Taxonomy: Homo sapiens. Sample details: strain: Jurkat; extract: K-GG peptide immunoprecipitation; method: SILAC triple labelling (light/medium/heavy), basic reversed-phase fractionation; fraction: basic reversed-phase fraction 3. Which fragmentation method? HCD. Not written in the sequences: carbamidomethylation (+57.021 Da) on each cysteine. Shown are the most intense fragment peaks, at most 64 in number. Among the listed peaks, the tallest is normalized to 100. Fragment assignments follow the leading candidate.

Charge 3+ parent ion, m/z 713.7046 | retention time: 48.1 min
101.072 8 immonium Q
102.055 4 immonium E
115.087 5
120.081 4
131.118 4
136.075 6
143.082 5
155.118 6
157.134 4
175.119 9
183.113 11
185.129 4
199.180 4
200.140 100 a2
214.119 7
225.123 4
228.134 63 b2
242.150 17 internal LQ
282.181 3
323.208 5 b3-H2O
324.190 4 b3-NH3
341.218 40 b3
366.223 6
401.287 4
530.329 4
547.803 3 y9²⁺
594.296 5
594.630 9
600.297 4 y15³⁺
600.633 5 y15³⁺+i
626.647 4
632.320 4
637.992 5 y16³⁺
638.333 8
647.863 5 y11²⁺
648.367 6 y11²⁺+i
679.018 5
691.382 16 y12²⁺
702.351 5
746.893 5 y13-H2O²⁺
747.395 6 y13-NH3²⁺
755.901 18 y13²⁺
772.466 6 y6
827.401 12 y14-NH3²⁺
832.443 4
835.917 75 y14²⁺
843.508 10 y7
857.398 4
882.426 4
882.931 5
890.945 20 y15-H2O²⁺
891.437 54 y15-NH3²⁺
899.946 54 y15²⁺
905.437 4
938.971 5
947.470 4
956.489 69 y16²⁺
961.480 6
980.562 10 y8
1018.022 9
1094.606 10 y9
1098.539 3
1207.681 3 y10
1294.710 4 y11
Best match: NLLQCESSLNHAKEILRN
Confidence: 99%
Formula: C89H151N29O30S
Calculated monoisotopic mass: 2138.0902 Da
Bonds covered: 11 of 17
From protein: Centrosome-associated protein ALMS1 (ALMS1, Q8TCU4)
Protein positions: 2485-2502
Species: Homo sapiens
Order not shown by the fragments: N1-L2, K13-N18